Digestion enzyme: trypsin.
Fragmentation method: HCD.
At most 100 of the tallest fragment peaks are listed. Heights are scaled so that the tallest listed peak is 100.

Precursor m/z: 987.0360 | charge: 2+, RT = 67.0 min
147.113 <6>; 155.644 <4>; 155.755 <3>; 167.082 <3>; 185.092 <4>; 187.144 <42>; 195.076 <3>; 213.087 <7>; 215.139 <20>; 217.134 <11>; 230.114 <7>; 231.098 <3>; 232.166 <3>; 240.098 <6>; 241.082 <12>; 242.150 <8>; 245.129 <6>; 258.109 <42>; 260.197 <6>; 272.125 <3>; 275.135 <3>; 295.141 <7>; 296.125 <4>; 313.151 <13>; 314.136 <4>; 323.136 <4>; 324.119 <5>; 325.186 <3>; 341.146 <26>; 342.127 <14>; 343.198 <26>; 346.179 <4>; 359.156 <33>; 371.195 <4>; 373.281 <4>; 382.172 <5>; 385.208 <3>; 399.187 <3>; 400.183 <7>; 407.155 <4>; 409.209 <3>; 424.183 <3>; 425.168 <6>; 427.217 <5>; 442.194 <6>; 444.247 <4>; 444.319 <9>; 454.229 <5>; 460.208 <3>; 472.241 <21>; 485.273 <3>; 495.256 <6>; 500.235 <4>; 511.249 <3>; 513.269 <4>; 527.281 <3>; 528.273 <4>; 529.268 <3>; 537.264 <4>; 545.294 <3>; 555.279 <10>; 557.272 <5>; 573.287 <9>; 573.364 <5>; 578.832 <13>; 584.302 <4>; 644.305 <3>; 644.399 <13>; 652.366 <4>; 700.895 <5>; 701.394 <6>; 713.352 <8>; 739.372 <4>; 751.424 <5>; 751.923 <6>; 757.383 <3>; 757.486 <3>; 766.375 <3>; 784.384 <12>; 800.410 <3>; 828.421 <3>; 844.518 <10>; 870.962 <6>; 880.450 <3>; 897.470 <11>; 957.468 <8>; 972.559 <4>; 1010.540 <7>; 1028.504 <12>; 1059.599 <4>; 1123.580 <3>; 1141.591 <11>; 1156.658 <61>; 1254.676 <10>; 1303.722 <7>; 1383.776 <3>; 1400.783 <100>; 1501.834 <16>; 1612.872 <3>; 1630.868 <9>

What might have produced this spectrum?
TIQETPFPSQSIAEALIK 0.99

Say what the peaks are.
ion	m/z
y1	147.113
PS-H2O internal	167.082
PS internal	185.092
a2	187.144
ET-H2O internal	213.087
b2	215.139
PF-CO internal	217.134
QE-CO internal	230.114
ET internal	231.098
QE-H2O internal	240.098
IQ internal	242.150
PF internal	245.129
QE internal	258.109
y2	260.197
AEA internal	272.125
PSQ-H2O internal	295.141
PSQ internal	313.151
b3-H2O	325.186
QET-H2O internal	341.146
b3	343.198
TPF internal	346.179
QET internal	359.156
IQE internal	371.195
y3	373.281
IAEA internal	385.208
PSQS internal	400.183
a4	444.247
y4	444.319
b4-H2O	454.229
b4	472.241
PSQSI internal	513.269
a5	545.294
b5-H2O	555.279
PFPSQ internal	557.272
b5	573.287
y5	573.364
y11++	578.832
PSQSIA internal	584.302
PFPSQS internal	644.305
y6	644.399
y12++	652.366
y13++	700.895
y13++ 13C	701.394
y14++	751.424
y14++ 13C	751.923
y7	757.486
y8	844.518
y16-H2O++	870.962
y10	1059.599
y11	1156.658
y12	1303.722
y13	1400.783
y14	1501.834
y15-H2O	1612.872
y15	1630.868

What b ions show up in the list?
b2, b3, b4 and b5.

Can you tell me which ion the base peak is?
m/z 1400.783 is due to y13, that is, the last 13 residues (PFPSQSIAEALIK), charge 1+.

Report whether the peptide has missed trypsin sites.
Zero missed sites.

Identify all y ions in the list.
y1, y2, y3, y4, y5, y6, y7, y8, y10, y11, y12, y13, y14 and y15.